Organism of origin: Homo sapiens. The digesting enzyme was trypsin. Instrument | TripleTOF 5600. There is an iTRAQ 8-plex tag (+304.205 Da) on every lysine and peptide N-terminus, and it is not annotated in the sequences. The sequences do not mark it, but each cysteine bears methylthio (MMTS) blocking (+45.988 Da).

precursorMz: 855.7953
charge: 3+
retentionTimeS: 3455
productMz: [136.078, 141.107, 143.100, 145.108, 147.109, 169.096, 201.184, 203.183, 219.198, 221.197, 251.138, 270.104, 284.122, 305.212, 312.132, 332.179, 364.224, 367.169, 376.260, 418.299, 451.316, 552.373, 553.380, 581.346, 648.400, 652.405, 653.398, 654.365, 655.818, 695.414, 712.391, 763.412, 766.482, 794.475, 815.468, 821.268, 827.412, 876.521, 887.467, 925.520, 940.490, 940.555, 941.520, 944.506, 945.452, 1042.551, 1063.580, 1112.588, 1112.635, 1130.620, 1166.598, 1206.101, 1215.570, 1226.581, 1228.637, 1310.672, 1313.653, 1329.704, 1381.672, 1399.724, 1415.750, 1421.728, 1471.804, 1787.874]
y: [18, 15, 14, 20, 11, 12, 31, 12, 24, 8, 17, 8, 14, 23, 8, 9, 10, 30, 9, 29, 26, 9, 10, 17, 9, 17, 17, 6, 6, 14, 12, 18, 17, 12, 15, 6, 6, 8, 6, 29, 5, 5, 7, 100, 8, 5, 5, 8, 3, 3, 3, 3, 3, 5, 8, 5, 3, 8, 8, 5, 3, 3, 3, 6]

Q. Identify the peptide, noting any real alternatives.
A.
1. LYAYEPADTALLLDNM(ox)K [0.99]

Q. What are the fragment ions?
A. b5 944.506, b1 418.299, y1 451.316, intact tag 305.212, imm. Y 136.078, b3 652.405, b4 815.468, int(PAD) 284.122, y3 712.391, y3-CH4SO 648.400, b10-H2O 1381.672, b7 1112.588, y4 827.412, b9-H2O 1310.672, b10 1399.724, y5 940.490

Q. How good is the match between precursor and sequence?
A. The error is -0.7 ppm relative to the theoretical m/z of 855.7959.

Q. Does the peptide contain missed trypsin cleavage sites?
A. Count: 0.